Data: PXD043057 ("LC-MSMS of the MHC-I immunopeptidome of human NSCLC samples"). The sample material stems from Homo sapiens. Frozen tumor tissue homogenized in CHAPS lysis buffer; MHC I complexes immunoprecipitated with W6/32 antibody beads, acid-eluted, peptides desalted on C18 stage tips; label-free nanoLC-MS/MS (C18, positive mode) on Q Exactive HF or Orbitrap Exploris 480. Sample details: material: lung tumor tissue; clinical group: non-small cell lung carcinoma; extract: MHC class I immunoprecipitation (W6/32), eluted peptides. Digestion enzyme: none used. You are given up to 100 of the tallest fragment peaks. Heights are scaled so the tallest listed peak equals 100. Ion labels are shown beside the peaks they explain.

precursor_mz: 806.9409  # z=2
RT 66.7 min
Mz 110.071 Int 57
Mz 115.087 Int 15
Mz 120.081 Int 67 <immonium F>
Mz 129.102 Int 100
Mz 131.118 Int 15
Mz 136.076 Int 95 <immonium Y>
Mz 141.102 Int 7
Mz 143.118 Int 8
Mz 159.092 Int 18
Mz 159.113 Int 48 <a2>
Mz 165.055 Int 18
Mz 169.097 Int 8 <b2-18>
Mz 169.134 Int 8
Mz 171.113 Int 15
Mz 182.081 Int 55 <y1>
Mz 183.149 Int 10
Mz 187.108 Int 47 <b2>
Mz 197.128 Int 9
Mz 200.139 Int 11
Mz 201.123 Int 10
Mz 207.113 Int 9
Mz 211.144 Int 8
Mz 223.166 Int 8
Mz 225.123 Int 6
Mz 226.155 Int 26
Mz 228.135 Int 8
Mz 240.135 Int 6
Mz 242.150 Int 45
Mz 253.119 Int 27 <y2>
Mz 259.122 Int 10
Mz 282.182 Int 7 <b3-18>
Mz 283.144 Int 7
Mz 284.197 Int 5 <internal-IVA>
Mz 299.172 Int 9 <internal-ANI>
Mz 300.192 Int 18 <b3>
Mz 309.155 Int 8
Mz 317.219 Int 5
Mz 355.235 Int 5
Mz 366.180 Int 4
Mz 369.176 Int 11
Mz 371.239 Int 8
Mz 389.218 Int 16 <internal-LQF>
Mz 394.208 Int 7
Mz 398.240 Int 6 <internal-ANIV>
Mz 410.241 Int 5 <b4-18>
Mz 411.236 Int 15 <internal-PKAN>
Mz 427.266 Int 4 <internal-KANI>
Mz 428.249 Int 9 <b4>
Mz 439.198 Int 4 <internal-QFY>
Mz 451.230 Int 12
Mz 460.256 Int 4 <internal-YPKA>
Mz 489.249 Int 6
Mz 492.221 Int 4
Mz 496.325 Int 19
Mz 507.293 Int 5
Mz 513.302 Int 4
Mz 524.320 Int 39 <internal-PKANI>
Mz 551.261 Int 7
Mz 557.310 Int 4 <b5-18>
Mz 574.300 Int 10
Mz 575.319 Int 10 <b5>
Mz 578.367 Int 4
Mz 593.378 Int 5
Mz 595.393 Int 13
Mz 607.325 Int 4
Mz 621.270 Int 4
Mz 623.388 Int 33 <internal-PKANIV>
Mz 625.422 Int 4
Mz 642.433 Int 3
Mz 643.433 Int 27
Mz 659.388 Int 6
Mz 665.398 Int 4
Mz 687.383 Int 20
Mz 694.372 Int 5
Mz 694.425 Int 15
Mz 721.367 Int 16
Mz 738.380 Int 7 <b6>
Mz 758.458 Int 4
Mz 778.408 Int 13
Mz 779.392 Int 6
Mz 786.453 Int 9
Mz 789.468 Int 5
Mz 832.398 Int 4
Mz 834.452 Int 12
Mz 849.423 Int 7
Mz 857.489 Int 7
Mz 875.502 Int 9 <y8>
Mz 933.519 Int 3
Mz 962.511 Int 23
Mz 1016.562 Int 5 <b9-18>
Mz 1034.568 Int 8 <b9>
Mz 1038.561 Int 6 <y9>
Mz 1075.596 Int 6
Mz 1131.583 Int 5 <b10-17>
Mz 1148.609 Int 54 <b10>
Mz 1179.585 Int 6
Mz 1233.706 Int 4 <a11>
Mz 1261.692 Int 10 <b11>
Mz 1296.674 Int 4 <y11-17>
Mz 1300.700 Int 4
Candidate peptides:
  SVLQFYPKANIVAY | 99%
Formula: C78H117N17O20; Mass error: +0.7 ppm; Explained intensity: 45%; Backbone bonds with an ion: 10 of 13; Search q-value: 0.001; From protein: SUMO-activating enzyme subunit 2 (UBA2, Q9UBT2); Organism: Homo sapiens; Order not shown by the fragments: S1-V2, P7-A9